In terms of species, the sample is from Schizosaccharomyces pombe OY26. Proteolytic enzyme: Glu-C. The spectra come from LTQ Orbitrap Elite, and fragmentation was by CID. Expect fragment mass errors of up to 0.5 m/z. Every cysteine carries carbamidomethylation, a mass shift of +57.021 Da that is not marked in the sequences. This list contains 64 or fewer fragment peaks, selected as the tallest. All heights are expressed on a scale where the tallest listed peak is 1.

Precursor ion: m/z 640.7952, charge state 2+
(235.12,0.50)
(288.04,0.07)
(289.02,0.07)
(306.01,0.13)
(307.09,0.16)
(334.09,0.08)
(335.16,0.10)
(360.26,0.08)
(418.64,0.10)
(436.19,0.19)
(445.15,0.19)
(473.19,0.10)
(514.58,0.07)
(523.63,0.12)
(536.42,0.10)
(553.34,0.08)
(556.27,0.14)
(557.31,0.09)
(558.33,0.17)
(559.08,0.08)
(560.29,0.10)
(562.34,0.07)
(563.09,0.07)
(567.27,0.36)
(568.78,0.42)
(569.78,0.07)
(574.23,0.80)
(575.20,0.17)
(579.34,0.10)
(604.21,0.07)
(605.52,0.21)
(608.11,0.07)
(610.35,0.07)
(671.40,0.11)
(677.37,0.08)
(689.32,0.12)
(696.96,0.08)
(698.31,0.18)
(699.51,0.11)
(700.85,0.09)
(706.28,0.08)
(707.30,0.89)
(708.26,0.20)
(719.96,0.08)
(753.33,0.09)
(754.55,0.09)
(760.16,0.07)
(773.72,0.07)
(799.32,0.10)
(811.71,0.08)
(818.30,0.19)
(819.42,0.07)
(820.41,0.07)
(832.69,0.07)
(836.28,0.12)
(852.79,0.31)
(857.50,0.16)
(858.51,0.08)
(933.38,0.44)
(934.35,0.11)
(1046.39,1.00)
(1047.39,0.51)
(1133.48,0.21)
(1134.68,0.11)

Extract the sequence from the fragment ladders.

The precursor m/z of 640.7952 at charge 2+ translates to a neutral mass of 1279.576 Da.

y series from the C-terminal end, starting value H2O + H+ (19.018):
y2 235.12: +216.10 = a gap that fits D + T, or E + S (order open)
y(n) 610.35: +375.23 = residues left unassigned
y(n) 707.30: +96.95 = P
y(n) 836.28: +128.98 = E
From the last y ion to the intact peptide (MH+): 444.30 = residues left unassigned

The b ions, taken from the N-terminus, build up from a proton (1.007):
b(n) 445.15: +444.14 = residues left unassigned
b(n) 574.23: +129.08 = E
b(n) 671.40: +97.17 = P
b(n) 818.30: +146.90 = F
b(n) 933.38: +115.08 = D
b(n) 1046.39: +113.01 = L/I
b(n) 1133.48: +87.09 = S
Beyond the last b ion, up to the whole peptide (MH+, less water): 129.09 = E

So far the sequence reads {444.14}EPFDLSE, with masses in place of the unread parts. Leu and Ile weigh the same, so both are written L.

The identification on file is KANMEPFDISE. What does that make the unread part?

- KANM: calculated 444.215, observed 444.14
Whole peptide: calculated 1279.575 Da, measured 1279.576.

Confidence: very high
Identified fragments: {"y2": 235.12, "b4": 445.15, "b5-H2O": 556.27, "b10^2+": 567.27, "b5": 574.23, "b5 13C": 575.20, "y5": 610.35, "b6": 671.40, "y6": 707.30, "y6 13C": 708.26, "b7": 818.30, "b7 13C": 819.42, "y7": 836.28, "b8": 933.38, "b8 13C": 934.35, "b9": 1046.39, "b9 13C": 1047.39, "b10": 1133.48}